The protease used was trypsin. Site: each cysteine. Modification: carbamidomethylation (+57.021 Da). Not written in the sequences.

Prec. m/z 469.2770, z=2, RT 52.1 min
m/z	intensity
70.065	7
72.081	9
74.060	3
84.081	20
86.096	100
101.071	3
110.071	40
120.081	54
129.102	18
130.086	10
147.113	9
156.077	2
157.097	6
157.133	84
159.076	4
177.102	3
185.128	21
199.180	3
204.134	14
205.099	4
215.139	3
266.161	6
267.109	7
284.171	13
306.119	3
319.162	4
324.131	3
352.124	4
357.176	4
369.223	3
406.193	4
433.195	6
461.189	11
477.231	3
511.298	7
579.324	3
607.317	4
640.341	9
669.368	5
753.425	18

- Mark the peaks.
  y1 = 147.113, y2 = 284.171, y4 = 511.298, y5 = 640.341, y6 = 753.425, b2 = 185.128, y1-H2O = 129.102, y1-NH3 = 130.086, y2-H2O = 266.161, a2 = 157.133, int. LEN = 357.176, immonium K-NH3 = 84.081, immonium L/I = 86.096, immonium H = 110.071

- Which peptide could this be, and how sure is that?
  - AILENLHK (prob. 99%)

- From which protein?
  Uncharacterized protein (F7218_01725, A0A7K1NYV7, Helicobacter pylori), residues 158 to 165 (other genes whose proteins hold it: 32).

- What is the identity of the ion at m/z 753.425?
  The identity of the m/z 753.425 peak is y6: the last 6 residues (LENLHK), charge 1+.